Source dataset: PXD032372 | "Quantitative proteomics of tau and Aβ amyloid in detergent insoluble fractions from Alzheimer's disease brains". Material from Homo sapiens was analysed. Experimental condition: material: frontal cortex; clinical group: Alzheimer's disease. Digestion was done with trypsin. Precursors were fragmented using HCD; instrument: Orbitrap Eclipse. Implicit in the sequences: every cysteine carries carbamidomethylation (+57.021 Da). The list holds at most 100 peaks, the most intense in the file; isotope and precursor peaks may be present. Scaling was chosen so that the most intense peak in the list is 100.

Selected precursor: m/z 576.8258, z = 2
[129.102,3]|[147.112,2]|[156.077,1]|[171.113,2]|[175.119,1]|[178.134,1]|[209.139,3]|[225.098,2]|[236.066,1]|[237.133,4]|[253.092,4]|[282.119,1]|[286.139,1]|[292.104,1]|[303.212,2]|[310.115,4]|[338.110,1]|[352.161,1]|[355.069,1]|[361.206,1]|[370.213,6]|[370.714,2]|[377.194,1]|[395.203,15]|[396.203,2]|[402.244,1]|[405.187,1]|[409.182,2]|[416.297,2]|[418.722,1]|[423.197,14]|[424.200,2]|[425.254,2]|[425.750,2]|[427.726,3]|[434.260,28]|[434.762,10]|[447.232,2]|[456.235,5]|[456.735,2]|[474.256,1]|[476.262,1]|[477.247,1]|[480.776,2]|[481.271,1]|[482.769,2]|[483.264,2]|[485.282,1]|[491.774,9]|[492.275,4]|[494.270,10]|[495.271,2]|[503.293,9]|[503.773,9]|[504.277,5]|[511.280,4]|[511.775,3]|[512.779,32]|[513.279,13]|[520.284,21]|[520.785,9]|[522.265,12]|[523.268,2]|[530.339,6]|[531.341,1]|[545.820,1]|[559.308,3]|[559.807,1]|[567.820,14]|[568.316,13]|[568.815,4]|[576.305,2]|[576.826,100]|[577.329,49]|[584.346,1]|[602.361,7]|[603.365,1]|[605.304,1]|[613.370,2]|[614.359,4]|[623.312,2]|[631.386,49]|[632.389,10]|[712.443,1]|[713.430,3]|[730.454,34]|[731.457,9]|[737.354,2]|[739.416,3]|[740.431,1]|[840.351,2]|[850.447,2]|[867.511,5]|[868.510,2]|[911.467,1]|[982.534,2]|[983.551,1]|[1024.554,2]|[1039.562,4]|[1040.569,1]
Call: LGDHVTNLRK (99%)
Modifications: none
Elemental formula: C49H85N17O15
Explained intensity: 81%
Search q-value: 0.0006
Source protein: Ferritin heavy chain (FTH1, P02794)
Protein positions: 149-158
Annotated peaks:
parent^2 576.826
parent^2 M+1 577.329
y5 631.386
y6 730.454
y7^2 434.260
y9^2 520.284
a4 395.203
b4 423.197
parent-H2O^2 567.820
parent-H2O^2 M+1 568.316
b5 522.265
a5 494.270
y5 M+1 632.389
y7^2 M+1 434.762
b9^2 503.773
y8^2 491.774
y6 M+1 731.457
y9^2 M+1 520.785
y4 530.339
y7 867.511
b9^2 M+1 504.277
int. DH 253.092
int. GDH 310.115
y5-NH3 614.359
parent-H2O^2 M+2 568.815
int. HV 237.133
y8^2 M+1 492.275
y9-H2O^2 511.280
y9 1039.562
int. HV-CO 209.139
y1-H2O 129.102
y6-NH3 713.430
int. DH-CO 225.098
int. GDHV 409.182
a5 M+1 495.271
y8 982.534
y3 416.297
b8 850.447
b6 623.312
y8-H2O^2 482.769
y7-H2O^2 425.254
b4 M+1 424.200
y7-NH3^2 425.750
y2 303.212
a4 M+1 396.203
y7 M+1 868.510
y8-NH3^2 483.264
b2 171.113
y1 147.112
b7 737.354
y5-H2O 613.370
b5 M+1 523.268
int. TNLR 485.282
b4-H2O 405.187
b3 286.139
int. DHV 352.161
y6-H2O 712.443
y4 M+1 531.341
b6-H2O 605.304
y9 M+1 1040.569